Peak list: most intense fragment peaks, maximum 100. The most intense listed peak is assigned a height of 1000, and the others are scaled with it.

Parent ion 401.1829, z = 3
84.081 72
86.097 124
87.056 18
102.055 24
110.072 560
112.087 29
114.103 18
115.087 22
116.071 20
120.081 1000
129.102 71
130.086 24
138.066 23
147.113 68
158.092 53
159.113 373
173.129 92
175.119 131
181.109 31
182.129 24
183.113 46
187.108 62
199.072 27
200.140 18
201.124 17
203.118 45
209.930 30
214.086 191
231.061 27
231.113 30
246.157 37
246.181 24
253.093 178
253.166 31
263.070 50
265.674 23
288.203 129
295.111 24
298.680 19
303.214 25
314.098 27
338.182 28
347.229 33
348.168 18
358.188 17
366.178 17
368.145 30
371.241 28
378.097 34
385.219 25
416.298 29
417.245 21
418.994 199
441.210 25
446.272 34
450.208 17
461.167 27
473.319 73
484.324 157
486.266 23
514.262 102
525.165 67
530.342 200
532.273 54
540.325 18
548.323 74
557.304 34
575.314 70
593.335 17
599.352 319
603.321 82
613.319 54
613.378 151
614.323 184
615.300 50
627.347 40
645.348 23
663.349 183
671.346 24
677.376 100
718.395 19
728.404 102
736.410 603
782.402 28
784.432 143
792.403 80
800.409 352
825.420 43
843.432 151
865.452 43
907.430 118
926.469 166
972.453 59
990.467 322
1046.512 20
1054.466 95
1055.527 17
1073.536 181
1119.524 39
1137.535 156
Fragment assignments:
mz,ion
147.113,y1
303.214,y2
416.298,y3
473.319,y4
530.342,y5
265.674,y5^2+
677.376,y6
792.403,y7
907.430,y8
1054.466,y9
295.111,b2
525.165,b4
129.102,y1-H2O
130.086,y1-NH3
200.140,y3-NH3^2+
613.378,y6-CH4SO
728.404,y7-CH4SO
843.432,y8-CH4SO
990.467,y9-CH4SO
231.113,b2-CH4SO
461.167,b4-CH4SO
378.097,int(M[Oxidation]DD)
84.081,immonium K-NH3
86.097,immonium L/I
112.087,immonium R-NH3
120.081,immonium F
Proposed peptides:
#1 FM[Oxidation]DDM[Oxidation]GGLRK (99%)
Modified residues: oxidation on M2 and oxidation on M5
Error: +0.1 ppm
Intensity explained: 33%
Cleavages seen: 9 of 9
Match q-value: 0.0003
Source protein: NADH-quinone oxidoreductase subunit L (nuoL, A0A2K5APA1)
Position in protein: 422-431
Order not fixed by the main ion series: none

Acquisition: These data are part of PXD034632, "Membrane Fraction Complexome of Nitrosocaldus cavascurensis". Species sampled: Candidatus Nitrosocaldus cavascurensis. Digestion protease: trypsin. Instrument = Q Exactive HF. Fragment peaks have been charge-reduced to 1+ wherever their charge could be determined.